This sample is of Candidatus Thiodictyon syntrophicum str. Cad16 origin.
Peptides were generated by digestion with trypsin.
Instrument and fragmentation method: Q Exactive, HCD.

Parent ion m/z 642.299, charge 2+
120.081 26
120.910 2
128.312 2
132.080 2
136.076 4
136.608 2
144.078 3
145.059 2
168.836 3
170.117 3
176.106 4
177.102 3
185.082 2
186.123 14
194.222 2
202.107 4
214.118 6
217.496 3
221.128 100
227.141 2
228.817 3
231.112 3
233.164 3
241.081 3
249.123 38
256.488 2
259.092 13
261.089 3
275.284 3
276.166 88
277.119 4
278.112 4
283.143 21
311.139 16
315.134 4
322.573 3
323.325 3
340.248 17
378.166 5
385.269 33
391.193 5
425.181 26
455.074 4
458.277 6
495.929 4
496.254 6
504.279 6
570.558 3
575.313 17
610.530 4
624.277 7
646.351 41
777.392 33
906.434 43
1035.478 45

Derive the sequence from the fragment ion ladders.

The precursor's neutral mass is 1282.583 Da, given m/z 642.299 and charge 2+.

The y-ion series, read from the C-terminus, with a start of 19.018 (water plus a proton):
y2 276.166: +257.148 = possibly E + K, or R + T (order not shown)
y3 391.193: +115.027 = D
y4 504.279: +113.086 = L/I
y5 575.313: +71.034 = A
y6 646.351: +71.038 = A
y7 777.392: +131.041 = M
y8 906.434: +129.042 = E
y9 1035.478: +129.044 = E
From: last y ion; to: whole peptide (MH+); difference: 248.11 = possibly F + T (order not shown)

b series, read from the N-terminus, starting from a proton (1.007):
b2 249.123: +248.116 = possibly F + T (order not shown)
b3 378.166: +129.043 = E

Combined: {248.116}EEMAALD{257.148}. These steps give only the mass of each gap. Read L as L or I.

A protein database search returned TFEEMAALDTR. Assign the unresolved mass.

- TF: calculated 248.116, observed 248.116
- TR: calculated 257.149, observed 257.148
The peptide's calculated mass is 1282.586 Da.

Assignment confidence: firm, 99%
Fragment assignments: 276.17 y2, 391.19 y3, 504.28 y4, 575.31 y5, 646.35 y6, 777.39 y7, 906.43 y8, 1035.48 y9, 249.12 b2, 378.17 b3, 231.11 b2-H2O, 221.13 a2, 241.08 internal-EE-H2O, 259.09 internal-EE, 261.09 internal-EM, 277.12 internal-FE, 120.08 imm F